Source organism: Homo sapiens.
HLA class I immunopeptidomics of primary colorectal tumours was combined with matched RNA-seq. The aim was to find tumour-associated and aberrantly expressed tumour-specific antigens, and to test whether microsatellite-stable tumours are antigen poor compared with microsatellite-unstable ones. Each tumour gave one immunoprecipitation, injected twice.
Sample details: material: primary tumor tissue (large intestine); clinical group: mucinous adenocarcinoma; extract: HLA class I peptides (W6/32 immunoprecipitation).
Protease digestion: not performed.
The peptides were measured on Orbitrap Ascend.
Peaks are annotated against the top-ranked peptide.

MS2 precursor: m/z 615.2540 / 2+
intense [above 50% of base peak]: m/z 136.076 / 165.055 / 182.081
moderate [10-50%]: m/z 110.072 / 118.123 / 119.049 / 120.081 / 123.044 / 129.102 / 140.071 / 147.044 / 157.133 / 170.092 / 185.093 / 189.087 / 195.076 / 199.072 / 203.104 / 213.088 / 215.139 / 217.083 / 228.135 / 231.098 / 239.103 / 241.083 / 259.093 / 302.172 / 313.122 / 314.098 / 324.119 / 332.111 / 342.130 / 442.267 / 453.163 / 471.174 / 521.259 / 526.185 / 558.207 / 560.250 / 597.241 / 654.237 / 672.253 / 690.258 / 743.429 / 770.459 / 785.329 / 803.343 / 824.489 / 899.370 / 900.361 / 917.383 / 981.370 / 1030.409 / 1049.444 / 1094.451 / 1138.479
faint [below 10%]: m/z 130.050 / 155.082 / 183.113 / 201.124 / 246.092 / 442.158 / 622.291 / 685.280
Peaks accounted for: {"136.08": "immonium Y", "182.08": "y1", "189.09": "internal ES-CO", "199.07": "internal ES-H2O", "203.10": "a2", "213.09": "b2-H2O", "217.08": "internal ES", "228.14": "internal NL", "231.10": "b2", "241.08": "internal EE-H2O", "246.09": "internal NM", "259.09": "internal EE", "313.12": "y2", "342.13": "b3-H2O", "471.17": "b4-H2O", "558.21": "b5-H2O", "672.25": "b6-H2O", "690.26": "b6", "785.33": "b7-H2O", "803.34": "b7", "899.37": "b8-H2O", "900.36": "b8-NH3", "917.38": "b8", "1030.41": "b9-H2O"}
Assignment: ETEESNLNMY
Estimated probability: 99%
Runners-up: n/a
PTMs: none
Backbone bonds with an ion: 5 of 9
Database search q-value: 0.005
Protein: ATPase family AAA domain-containing protein 2 (ATAD2, Q6PL18)
Species: Homo sapiens